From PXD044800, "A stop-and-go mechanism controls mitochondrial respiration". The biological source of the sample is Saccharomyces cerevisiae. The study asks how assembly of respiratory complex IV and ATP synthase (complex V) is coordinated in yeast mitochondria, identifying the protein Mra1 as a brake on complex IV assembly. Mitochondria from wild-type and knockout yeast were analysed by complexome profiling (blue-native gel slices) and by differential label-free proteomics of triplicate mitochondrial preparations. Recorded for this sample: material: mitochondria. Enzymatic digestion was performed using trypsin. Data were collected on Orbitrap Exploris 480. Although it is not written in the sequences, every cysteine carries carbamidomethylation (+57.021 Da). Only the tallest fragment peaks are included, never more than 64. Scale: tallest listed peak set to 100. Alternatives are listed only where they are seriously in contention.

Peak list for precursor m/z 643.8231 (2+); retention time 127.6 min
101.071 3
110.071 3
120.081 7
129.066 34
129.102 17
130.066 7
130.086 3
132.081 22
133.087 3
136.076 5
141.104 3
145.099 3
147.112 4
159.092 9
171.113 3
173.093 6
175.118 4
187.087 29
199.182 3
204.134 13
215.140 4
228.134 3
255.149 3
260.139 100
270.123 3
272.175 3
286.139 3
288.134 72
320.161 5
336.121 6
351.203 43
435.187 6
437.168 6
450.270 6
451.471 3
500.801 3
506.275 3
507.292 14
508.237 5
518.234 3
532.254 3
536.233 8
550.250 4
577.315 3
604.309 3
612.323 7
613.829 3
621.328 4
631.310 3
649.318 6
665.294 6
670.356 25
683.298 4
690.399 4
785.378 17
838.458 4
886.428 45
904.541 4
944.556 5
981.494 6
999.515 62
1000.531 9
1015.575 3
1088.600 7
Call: TWLTDYGVFGK (near certain)
Theoretical neutral mass: 1285.6343 Da | Precursor mass error: -2.1 ppm
Ion assignments: 260.139 (a2+); 288.134 (b2+); 999.515 (y9+); 886.428 (y8+); 351.203 (y3+); 670.356 (y6+); 785.378 (y7+); 129.102 (y1-H2O+); 507.292 (y5+); 204.134 (y2+); 159.092 (immonium W); 120.081 (immonium F); 437.168 (int(TDYG)); 450.270 (y4+); 435.187 (int(DYGV)); 981.494 (y9-H2O+); 336.121 (int(DYG)); 320.161 (int(YGV)); 136.076 (immonium Y); 215.140 (int(LT)); 147.112 (y1+); 270.123 (b2-H2O+); 130.086 (y1-NH3+)